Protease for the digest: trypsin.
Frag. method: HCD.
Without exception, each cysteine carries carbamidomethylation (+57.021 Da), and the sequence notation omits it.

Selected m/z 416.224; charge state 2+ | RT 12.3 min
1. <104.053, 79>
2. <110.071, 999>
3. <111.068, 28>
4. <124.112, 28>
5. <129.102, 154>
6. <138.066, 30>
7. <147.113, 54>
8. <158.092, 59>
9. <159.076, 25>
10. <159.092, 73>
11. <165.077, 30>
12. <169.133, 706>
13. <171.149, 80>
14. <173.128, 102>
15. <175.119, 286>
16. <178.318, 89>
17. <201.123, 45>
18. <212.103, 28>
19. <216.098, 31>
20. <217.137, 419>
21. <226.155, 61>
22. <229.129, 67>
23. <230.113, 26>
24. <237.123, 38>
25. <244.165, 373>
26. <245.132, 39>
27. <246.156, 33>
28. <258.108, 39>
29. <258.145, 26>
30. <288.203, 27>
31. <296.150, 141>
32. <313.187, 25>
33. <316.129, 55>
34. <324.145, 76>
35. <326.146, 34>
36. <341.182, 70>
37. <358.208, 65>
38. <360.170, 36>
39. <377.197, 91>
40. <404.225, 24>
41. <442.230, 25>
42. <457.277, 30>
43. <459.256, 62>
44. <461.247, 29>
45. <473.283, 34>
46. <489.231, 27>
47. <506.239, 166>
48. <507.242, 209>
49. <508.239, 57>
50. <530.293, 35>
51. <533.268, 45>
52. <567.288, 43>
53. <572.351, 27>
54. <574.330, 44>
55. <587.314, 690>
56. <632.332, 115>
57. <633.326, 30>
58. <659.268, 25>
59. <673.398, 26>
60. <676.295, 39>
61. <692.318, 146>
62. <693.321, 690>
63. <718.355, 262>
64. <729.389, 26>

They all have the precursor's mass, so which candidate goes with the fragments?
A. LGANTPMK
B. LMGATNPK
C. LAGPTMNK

LMGATNPK, labeled B.

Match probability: 99%
What each peak is:
147.113: y1
244.165: y2
358.208: y3
459.256: y4
530.293: y5
587.314: y6
718.355: y7
245.132: b2
129.102: y1-H2O
226.155: y2-H2O
341.182: y3-NH3
442.230: y4-NH3
217.137: a2
212.103: int GAT-H2O
230.113: int GAT
104.053: immonium M